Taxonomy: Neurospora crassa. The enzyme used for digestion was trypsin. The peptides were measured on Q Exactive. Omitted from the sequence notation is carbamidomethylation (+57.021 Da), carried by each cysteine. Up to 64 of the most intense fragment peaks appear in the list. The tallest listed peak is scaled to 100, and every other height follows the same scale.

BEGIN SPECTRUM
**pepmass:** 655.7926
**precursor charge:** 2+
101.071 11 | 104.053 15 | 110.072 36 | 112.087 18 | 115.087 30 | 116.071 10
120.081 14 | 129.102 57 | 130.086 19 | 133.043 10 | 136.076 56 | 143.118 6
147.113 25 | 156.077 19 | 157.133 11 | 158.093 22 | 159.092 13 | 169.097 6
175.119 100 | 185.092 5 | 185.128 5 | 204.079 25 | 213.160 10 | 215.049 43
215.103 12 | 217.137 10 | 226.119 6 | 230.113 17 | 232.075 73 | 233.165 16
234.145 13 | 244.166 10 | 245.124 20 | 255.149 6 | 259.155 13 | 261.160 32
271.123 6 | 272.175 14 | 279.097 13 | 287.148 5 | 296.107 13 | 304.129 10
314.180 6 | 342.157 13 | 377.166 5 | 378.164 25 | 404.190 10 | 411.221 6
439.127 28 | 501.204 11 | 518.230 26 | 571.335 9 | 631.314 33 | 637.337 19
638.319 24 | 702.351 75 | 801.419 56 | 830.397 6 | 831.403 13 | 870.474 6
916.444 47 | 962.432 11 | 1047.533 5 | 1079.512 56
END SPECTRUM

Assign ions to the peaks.
175.119 y1 +R | 404.190 y3 +ND | 518.230 y4 +N | 631.314 y5 +L | 702.351 y6 +A | 801.419 y7 +V | 916.444 y8 +D | 1079.512 y9 +Y | 232.075 b2 +AC | 158.093 y1-NH3 | 501.204 y4-NH3 | 204.079 a2 | 157.133 internal AL-CO | 185.128 internal AL | 215.103 internal DV | 279.097 internal YD | 378.164 internal YDV | 439.127 internal CYD | 112.087 Imm-R-NH3 | 133.043 Imm-C(cam) | 136.076 Imm-Y

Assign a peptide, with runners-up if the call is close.
ACYDVALNNDR (99%)

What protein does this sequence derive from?
KapG protein (NCU06578, Q7S8N6), residues 178 to 188.

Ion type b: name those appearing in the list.
b2.

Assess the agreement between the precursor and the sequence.
Using the theoretical m/z of 655.7933, one obtains an error of -1.1 ppm.